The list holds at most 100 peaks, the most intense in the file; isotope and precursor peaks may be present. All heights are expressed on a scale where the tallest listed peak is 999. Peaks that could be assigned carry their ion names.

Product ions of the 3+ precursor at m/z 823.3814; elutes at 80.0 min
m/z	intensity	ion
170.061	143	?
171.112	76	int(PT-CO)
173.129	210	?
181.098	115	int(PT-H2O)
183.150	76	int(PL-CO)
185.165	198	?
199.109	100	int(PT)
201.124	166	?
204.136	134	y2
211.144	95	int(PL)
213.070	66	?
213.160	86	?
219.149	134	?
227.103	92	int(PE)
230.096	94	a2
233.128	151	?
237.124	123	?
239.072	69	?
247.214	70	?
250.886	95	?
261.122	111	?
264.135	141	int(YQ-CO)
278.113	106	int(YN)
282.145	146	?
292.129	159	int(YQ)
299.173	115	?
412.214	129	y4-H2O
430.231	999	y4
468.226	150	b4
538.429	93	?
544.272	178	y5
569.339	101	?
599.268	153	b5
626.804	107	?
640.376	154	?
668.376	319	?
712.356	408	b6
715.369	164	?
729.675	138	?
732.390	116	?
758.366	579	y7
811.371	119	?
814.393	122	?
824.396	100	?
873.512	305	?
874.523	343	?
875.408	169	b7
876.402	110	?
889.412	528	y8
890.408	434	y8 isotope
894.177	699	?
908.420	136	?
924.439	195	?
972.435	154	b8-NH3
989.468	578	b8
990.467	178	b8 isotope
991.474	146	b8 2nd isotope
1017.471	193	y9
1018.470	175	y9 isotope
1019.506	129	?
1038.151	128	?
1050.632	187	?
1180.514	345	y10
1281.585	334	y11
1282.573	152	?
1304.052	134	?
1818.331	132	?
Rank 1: C(+57.02)PPLMLYNPTTYQMDVNPEGK, 99%
Modified residues: carbamidomethylation on C1
Error: +0.1 ppm
Bonds covered: 13 of 20
Source protein: Epidermal growth factor receptor (EGFR, P00533)
Organism: Homo sapiens
Measured neutral mass: 2467.122 Da

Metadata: Sample origin: Homo sapiens. Fragmentation method: HCD.